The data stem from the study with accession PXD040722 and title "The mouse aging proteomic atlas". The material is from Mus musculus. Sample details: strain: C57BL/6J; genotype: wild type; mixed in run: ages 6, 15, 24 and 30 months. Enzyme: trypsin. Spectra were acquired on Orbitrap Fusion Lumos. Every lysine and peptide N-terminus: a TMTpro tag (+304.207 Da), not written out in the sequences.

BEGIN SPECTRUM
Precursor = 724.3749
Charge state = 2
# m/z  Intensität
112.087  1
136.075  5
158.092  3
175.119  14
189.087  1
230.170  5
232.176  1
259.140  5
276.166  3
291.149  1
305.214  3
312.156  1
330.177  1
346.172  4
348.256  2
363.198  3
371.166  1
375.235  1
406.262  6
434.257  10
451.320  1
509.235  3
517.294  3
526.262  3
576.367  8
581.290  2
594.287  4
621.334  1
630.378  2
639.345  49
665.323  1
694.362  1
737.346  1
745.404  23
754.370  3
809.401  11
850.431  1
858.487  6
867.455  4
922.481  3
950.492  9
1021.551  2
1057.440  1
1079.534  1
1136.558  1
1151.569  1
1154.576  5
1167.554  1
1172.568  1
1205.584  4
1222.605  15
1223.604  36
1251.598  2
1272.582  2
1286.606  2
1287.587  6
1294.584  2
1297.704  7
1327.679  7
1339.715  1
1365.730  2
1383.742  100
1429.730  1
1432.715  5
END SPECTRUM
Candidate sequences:
1) EM[Oxidation]IDIYSTR, very strong
Monoisotopic mass: 1446.7349 Da | Precursor error: +0.2 ppm | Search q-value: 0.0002 | Protein's organism: Mus musculus
Peak labels: 112.087 (imm. R-NH3); 136.075 (imm. Y); 158.092 (y1-NH3); 175.119 (y1); 259.140 (y2-NH3); 276.166 (y2); 305.214 (tag ion); 346.172 (y3-NH3); 363.198 (y3); 406.262 (a1); 434.257 (b1); 509.235 (y4-NH3); 517.294 (b2-CH4SO); 526.262 (y4); 581.290 (b2); 621.334 (y5-H2O); 630.378 (b3-CH4SO); 639.345 (y5); 737.346 (y6-NH3); 745.404 (b4-CH4SO); 754.370 (y6); 809.401 (b4); 850.431 (y7-NH3); 858.487 (b5-CH4SO); 867.455 (y7); 922.481 (b5); 950.492 (y8-CH4SO); 1021.551 (b6-CH4SO); 1154.576 (b7-H2O)